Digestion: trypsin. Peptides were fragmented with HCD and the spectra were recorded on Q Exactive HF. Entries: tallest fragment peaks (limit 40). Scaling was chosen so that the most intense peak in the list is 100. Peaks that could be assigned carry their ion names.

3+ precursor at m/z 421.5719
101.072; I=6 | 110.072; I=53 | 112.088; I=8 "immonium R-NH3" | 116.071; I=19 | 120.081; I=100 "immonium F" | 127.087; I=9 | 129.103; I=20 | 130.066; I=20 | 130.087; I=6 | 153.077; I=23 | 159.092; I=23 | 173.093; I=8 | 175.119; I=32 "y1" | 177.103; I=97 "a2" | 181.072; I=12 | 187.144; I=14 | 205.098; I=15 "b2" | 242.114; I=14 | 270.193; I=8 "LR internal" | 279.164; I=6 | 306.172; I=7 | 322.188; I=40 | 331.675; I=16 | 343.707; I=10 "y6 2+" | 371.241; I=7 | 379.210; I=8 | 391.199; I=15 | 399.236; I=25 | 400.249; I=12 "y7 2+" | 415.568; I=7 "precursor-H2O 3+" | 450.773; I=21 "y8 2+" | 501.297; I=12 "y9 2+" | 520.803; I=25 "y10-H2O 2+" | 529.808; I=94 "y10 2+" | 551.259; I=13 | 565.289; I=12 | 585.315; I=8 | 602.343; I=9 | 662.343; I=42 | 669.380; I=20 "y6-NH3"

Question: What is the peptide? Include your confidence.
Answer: GFGTTIGNALRR
Est. probability: 99%

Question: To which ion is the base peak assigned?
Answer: m/z 120.081: immonium F, the immonium ion of phenylalanine.

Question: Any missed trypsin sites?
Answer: The sequence shows 1: after R11.